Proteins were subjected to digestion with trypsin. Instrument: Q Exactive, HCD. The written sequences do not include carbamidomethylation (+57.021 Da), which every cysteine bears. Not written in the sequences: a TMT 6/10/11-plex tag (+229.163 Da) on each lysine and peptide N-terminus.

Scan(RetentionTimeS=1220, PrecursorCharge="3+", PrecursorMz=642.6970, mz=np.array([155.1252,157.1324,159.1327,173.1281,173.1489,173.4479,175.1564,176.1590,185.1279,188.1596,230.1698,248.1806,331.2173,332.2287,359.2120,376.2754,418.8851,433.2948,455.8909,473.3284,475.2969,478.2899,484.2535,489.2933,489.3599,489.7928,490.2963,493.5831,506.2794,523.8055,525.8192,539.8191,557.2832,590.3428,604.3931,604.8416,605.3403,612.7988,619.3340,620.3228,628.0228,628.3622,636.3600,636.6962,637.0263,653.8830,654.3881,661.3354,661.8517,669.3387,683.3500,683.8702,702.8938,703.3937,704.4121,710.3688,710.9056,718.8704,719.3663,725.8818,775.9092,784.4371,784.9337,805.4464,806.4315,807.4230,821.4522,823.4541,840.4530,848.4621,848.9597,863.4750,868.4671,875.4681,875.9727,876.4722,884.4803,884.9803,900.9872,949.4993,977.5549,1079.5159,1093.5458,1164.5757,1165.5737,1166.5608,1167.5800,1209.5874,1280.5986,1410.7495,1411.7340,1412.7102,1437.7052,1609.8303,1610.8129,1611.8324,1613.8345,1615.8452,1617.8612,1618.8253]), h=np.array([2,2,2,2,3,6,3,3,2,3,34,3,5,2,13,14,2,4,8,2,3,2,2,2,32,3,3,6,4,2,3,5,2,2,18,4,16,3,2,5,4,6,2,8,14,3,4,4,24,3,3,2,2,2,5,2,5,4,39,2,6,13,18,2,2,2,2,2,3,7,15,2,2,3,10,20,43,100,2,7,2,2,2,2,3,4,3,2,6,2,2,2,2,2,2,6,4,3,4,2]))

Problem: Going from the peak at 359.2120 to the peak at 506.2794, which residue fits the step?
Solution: gap=147.0674; residue=phenylalanine (F); residue mass=147.0684

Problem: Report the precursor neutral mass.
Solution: 1925.069 Da, the result of (m/z minus 1.00728) times 3.

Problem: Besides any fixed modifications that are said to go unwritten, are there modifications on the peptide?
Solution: No.

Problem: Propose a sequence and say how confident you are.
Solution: EFNKTEDDLK
Probability correct: 99%

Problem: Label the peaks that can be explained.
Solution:
mz,ion
230.17,intact tag
331.22,a1
359.21,b1
376.28,y1
478.29,a2
489.29,b4^2
489.36,y2
506.28,b2
539.82,b5^2
620.32,b3
636.70,parent-H2O^3
637.03,parent-NH3^3
653.88,y7^2
654.39,y7^2 M+1
661.85,b7^2
710.91,y8^2
719.37,b8^2
775.91,b9^2
784.44,y9^2
784.93,y9^2 M+1
848.46,y5
949.50,y6

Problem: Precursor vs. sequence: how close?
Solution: With a calculated m/z of 642.6978, the error comes to -1.2 ppm.

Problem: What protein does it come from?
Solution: 26S proteasome regulatory subunit 10B homolog A (RPT4A, Q9SEI3), residues 45 to 54 (shared; other genes: 4).